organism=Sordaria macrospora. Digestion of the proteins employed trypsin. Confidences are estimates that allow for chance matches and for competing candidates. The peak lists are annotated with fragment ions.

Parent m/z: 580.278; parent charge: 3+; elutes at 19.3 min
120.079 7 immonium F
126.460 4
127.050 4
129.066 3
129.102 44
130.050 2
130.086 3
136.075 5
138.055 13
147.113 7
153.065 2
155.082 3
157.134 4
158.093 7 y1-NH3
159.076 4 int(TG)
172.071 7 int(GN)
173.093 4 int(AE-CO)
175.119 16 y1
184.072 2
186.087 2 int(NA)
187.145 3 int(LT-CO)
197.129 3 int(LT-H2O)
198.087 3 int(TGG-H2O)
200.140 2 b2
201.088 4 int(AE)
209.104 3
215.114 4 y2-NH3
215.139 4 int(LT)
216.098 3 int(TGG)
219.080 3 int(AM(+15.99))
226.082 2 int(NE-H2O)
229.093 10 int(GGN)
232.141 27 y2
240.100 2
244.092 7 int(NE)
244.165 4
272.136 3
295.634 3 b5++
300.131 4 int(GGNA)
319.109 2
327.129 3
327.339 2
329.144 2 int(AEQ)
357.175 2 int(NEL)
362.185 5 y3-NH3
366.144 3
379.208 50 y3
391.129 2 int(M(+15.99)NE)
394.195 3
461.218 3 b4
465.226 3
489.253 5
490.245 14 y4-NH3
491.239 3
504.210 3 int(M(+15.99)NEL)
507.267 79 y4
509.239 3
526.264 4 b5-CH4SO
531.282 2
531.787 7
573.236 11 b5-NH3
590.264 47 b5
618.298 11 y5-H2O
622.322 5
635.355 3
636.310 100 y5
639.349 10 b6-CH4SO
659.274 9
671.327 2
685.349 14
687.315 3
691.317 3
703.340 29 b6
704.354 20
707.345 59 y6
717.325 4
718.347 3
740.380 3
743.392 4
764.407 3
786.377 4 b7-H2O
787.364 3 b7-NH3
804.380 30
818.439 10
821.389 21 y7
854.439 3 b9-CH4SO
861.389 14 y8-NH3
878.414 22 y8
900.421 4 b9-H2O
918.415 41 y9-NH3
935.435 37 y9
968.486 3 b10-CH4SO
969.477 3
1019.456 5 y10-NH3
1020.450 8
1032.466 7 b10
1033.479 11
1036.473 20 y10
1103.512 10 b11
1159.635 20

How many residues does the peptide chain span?
It has 16 residues.

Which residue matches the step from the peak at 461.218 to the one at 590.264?
The residue matching the gap of 129.046 is glutamate (E), residue mass 129.043.

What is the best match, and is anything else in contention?
1. KAM(+15.99)NELTGGNAEQFGR, probability 0.99

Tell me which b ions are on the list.
b2, b4, b5, b6, b10 and b11.

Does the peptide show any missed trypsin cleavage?
Missed after K1; count 1.

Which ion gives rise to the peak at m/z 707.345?
The signal at m/z 707.345 corresponds to y6, namely the last 6 residues (AEQFGR), charge 1+.

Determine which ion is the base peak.
The ion at m/z 636.310 is y5, corresponding to the last 5 residues (EQFGR), charge 1+.